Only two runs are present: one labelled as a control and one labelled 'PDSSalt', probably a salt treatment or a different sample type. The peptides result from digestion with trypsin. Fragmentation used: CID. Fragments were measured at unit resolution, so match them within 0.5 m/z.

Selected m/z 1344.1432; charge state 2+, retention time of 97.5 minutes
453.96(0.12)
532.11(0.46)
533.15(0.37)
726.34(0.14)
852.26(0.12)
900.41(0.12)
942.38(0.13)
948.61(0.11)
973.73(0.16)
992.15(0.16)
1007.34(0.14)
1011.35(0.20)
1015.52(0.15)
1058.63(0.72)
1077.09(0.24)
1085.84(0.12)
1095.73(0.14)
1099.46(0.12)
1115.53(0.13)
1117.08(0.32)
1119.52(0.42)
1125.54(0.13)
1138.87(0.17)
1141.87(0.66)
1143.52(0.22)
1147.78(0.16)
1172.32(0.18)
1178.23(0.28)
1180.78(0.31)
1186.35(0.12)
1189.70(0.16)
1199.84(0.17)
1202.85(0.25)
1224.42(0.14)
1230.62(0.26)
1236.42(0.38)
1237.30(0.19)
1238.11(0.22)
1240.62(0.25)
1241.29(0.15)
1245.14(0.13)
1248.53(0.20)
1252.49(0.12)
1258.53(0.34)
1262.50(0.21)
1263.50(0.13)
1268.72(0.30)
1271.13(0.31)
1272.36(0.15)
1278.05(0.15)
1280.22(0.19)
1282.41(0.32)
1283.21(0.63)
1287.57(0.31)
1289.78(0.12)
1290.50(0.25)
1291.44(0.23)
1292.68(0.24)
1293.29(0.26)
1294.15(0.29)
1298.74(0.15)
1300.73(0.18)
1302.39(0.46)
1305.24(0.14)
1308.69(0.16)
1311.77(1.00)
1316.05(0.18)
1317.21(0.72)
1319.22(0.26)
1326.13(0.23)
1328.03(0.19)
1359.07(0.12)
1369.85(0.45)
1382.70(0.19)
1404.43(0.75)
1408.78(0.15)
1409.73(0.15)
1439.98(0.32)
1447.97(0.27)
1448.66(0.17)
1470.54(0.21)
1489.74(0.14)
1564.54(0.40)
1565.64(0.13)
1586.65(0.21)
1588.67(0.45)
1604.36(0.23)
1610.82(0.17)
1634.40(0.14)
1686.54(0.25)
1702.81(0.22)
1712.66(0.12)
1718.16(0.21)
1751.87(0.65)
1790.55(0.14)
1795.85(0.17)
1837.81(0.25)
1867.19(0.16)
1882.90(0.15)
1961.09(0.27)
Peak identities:
532.11 y4
1119.52 y10
1248.53 y11
1489.74 y13
1588.67 y14
1751.87 y15
1258.53 y22^2+
1099.46 b10
1795.85 b16
1882.90 b17
1230.62 y11-18
1308.69 b12-18
Best candidate: DGFTTLDSVYVQLENLSSADPPYR, strong
Modified residues: none | Mass error: -1.6 ppm | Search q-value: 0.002 | Order taken from the database: D1-G2, F3-V9, Q12-L13, N15-L16, S18-D20, P21-R24